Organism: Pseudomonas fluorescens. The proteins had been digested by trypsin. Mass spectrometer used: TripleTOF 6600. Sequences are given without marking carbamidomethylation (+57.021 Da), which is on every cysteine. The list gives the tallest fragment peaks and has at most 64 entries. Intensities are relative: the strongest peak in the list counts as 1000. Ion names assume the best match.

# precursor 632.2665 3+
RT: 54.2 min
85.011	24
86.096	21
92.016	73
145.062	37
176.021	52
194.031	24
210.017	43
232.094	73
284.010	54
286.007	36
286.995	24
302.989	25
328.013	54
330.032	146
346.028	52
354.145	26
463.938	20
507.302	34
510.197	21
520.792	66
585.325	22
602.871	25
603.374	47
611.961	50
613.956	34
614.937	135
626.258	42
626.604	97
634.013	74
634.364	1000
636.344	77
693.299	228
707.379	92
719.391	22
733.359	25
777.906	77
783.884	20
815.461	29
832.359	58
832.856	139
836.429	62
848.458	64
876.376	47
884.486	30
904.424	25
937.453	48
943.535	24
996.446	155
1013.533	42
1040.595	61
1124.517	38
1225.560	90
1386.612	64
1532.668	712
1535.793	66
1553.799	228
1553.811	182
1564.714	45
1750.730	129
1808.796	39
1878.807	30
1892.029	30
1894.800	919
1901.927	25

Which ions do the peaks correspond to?
507.302,y_4
636.344,y_5 +E
707.379,y_6 +A
836.429,y_7 +E
996.446,y_8 +C
1124.517,y_9 +Q
1225.560,y_10 +T
693.299,y_11(2+) +C
1532.668,y_12 +F
832.359,y_13(2+) +M
1750.730,y_14 +S
145.062,b_2 +SG
232.094,b_3 +S
510.197,b_5 +MF
626.258,parent-H2O(3+)
626.604,parent-NH3(3+)

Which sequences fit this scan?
{"SGSMFCTQCEAEGFRK": "95%"}

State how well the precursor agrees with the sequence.
Calc. m/z 632.2675, error -1.6 ppm.

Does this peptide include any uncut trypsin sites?
Yes, 1; the enzyme did not cut after R15.

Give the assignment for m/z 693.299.
What appears at m/z 693.299 is y_11(2+), namely the last 11 residues (CTQCEAEGFRK), charge 2+.